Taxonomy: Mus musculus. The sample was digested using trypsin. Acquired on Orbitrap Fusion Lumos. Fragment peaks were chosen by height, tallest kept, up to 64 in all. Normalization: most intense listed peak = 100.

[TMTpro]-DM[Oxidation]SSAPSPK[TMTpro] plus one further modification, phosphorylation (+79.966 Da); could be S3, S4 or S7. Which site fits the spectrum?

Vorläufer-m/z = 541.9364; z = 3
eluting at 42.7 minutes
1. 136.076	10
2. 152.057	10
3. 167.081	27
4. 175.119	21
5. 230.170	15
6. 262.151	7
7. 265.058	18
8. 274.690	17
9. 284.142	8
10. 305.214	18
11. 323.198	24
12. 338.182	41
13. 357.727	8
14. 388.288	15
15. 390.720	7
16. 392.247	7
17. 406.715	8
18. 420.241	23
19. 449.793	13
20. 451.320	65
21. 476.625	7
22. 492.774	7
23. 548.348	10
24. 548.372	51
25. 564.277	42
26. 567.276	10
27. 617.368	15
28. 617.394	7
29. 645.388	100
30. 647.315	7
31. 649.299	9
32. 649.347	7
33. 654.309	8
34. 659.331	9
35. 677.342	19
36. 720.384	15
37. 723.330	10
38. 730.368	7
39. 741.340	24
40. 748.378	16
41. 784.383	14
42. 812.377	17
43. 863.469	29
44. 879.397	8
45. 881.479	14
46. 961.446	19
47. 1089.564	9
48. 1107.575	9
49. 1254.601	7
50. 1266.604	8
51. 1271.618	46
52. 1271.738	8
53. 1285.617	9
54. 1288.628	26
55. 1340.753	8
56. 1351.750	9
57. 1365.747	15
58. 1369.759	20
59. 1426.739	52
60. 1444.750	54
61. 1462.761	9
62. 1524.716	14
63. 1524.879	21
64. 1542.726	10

The modification is on S7: [TMTpro]-DM[Oxidation]SSAPS[Phospho]PK[TMTpro]. Fits S7, not S4: y4²⁺ at 406.715, b4 at 741.340 and b5 at 812.377. Judged by y4²⁺ at 406.715, b4 at 741.340 and b5 at 812.377, the fit is to S7 and not to S3.

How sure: confident, 99%
Matched peaks:
y1 451.320
y2 548.372
b4 741.340
b1 420.241
b4-CH4SO 677.342
tag ion 305.214
y2²⁺ 274.690
b5 812.377
b5-CH4SO 748.378
a5 784.383
b2 567.276
b4-H2O 723.330
y4-H3PO4²⁺ 357.727
y4²⁺ 406.715
b3 654.309
y3-H3PO4 617.394
a1 392.247